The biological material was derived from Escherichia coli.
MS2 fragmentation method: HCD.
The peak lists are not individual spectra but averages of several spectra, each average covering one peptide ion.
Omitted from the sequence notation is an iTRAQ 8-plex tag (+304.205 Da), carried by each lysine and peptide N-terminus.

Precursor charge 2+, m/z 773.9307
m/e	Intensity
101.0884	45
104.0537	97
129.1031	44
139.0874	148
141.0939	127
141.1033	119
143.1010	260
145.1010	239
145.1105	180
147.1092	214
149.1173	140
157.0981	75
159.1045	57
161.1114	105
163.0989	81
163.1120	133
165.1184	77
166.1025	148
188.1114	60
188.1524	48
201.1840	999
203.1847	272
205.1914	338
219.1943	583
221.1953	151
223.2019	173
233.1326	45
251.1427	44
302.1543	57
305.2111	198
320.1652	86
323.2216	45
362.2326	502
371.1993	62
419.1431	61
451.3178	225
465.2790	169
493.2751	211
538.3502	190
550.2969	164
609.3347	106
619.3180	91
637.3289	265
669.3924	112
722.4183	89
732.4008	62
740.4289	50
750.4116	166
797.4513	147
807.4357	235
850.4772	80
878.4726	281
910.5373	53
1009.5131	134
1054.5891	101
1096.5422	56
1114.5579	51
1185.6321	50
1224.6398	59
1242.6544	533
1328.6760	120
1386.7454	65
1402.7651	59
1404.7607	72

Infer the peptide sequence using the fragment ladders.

For precursor m/z 773.9307 and charge 2+: neutral mass 1545.847 Da.

y ions: C-terminus first, starting mass water plus a proton (19.018):
y1 451.3178: +432.3000 = K(+304.21)
y2 538.3502: +87.0324 = S
y3 669.3924: +131.0422 = M
y4 740.4289: +71.0365 = A
y5 797.4513: +57.0224 = G
y6 910.5373: +113.0860 = L/I
y8 1054.5891: +144.0518 = possibly G + S
y9 1185.6321: +131.0430 = M
What remains between the final y ion and the whole peptide (MH+)? 361.22 = G with the terminal +304.21

The b ions, taken from the N-terminus, build up from a proton (1.007):
b1 362.2326: +361.2253 = G with the terminal +304.21
b2 493.2751: +131.0425 = M
b3 550.2969: +57.0218 = G
b4 637.3289: +87.0320 = S
b5 750.4116: +113.0827 = L/I
b6 807.4357: +57.0241 = G
b7 878.4726: +71.0369 = A
b8 1009.5131: +131.0405 = M
b9 1096.5422: +87.0291 = S
Mass difference, last b ion to MH+ minus H2O: 432.30 = K(+304.21)

This spectrum was matched to GMGSLGAMSK, which has a computed mass of 1545.847 Da. The steps do not tell L from I, so the letters chosen there are not shown by the ladders.

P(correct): 99%
Fragment matches:
* 104.0537 = imm. M
* 305.2111 = intact tag
* 362.2326 = b1
* 451.3178 = y1
* 465.2790 = a2
* 493.2751 = b2
* 538.3502 = y2
* 550.2969 = b3
* 609.3347 = a4
* 619.3180 = b4-18
* 637.3289 = b4
* 669.3924 = y3
* 722.4183 = y4-18
* 732.4008 = b5-18
* 740.4289 = y4
* 750.4116 = b5
* 797.4513 = y5
* 807.4357 = b6
* 850.4772 = a7
* 878.4726 = b7
* 910.5373 = y6
* 1009.5131 = b8
* 1054.5891 = y8
* 1096.5422 = b9
* 1185.6321 = y9